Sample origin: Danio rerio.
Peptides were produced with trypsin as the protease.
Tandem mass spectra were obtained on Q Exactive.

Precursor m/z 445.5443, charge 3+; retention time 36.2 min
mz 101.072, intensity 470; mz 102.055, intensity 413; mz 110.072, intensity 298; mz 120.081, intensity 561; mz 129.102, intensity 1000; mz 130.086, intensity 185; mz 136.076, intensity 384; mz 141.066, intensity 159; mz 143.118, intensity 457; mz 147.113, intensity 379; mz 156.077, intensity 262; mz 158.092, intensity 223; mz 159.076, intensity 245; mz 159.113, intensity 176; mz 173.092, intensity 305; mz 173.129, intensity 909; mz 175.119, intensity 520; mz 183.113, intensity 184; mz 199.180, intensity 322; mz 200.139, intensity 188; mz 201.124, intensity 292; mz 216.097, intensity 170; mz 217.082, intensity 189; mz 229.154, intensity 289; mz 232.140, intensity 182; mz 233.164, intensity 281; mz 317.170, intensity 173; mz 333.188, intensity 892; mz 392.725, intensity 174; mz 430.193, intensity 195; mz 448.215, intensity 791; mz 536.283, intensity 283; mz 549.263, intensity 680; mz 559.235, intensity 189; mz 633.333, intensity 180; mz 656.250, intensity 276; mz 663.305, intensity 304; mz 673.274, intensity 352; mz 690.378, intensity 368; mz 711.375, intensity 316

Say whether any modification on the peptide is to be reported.
No, none to report.

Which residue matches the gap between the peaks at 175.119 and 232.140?
Observed difference: 57.021. Matching residue: glycine (G). Residue mass: 57.021.

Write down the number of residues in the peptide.
A total of 12 residues.

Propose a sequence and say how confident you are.
- KGEDENLTDTGR	secure

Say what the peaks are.
175.119 (y1+); 232.140 (y2+); 333.188 (y3+); 448.215 (y4+); 549.263 (y5+); 430.193 (b4+); 559.235 (b5+); 673.274 (b6+); 158.092 (y1-NH3+); 216.097 (y4-NH3++); 656.250 (b6-NH3+); 102.055 (immonium E)

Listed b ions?
b4, b5 and b6.

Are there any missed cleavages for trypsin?
Missed cleavages: 1; C-terminal to K1.

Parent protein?
Titin isoform X1 (ttn.1, A0AC58GHJ4), residues 14340 to 14351.

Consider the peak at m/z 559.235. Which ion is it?
You are looking at b5+ at m/z 559.235, which corresponds to the first 5 residues (KGEDE), charge 1+.